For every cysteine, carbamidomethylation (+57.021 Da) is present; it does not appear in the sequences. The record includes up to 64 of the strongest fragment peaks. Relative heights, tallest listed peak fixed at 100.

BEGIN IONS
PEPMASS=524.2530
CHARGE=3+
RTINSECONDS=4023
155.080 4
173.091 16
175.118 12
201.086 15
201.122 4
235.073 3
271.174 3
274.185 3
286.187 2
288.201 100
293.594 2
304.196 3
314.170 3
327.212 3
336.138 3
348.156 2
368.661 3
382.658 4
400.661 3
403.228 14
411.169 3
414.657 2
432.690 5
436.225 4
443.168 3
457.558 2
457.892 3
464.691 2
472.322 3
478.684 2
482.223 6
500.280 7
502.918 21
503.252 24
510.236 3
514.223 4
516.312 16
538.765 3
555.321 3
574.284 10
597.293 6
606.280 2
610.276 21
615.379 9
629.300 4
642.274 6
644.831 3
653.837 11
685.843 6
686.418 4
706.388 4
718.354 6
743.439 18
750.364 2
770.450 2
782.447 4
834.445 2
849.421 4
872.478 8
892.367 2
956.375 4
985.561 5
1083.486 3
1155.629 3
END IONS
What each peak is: no assignments
Proposed peptide: no peptide assigned

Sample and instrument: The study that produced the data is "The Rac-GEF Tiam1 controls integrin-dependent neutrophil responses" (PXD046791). The sample was sourced from Mus musculus. The sample: material: neutrophils; treatment: fMLP; bait GST-Rac1-G15A; extract: GST-Rac1-G15A pull-down, high-pH reversed-phase fractions. The proteins had been digested by trypsin. Fragmentation was carried out by HCD, with Orbitrap Fusion Lumos as the instrument.